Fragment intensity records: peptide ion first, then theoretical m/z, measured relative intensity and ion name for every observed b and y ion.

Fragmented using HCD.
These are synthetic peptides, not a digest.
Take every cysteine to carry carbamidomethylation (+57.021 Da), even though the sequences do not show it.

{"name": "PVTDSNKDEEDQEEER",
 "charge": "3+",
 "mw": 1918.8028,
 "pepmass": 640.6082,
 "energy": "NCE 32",
 "masses": [862.348,197.128,911.882,1178.444,754.311,690.305,934.375,805.332,1063.417,811.824,304.162,562.247,175.119,433.204,653.773,298.176,710.795,413.203,429.204,493.725,615.760,1306.539],
 "heights": [10000,3301,3101,2900,2600,2000,1801,1700,1700,1600,1500,1200,1100,900,700,600,600,400,400,300,300,300],
 "label": ["y14 2+","b2","y15 2+","y9","y12 2+","y5","y7","y6","y8","y13 2+","y2","y4","y1","y3","y10 2+","b3","y11 2+","b4","b8 2+","b9 2+","b11 2+","y10"]}

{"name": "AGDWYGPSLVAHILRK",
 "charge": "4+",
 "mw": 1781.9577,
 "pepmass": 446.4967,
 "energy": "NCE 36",
 "masses": [737.478,836.547,666.441,529.382,518.835,333.724,369.243,416.298,418.777,567.361,244.093,129.066,595.872,1036.663,949.631,475.319,303.214,378.577,147.113,430.172,593.235,650.257,677.404,346.226],
 "heights": [10000,6201,6099,5298,4099,3799,3201,3000,2500,2200,2000,1801,1801,1700,1600,1400,1000,800,500,500,500,400,400,100],
 "label": ["y6","y7","y5","y4","y9 2+","y5 2+","y6 2+","y3","y7 2+","y10 2+","b3","b2","y11 2+","y9","y8","y8 2+","y2","y10 3+","y1","b4","b5","b6","y12 2+","y9 3+"]}

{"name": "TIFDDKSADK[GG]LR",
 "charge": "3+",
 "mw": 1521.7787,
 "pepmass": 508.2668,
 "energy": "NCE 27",
 "masses": [654.831,523.783,215.139,581.297,803.437,466.270,530.341,716.405,711.373,645.368,175.119],
 "heights": [10000,1200,1000,1000,1000,400,400,400,300,200,100],
 "label": ["y10 2+","y8 2+","b2","y9 2+","y6","y7 2+","y3","y5","y11 2+","y4","y1"]}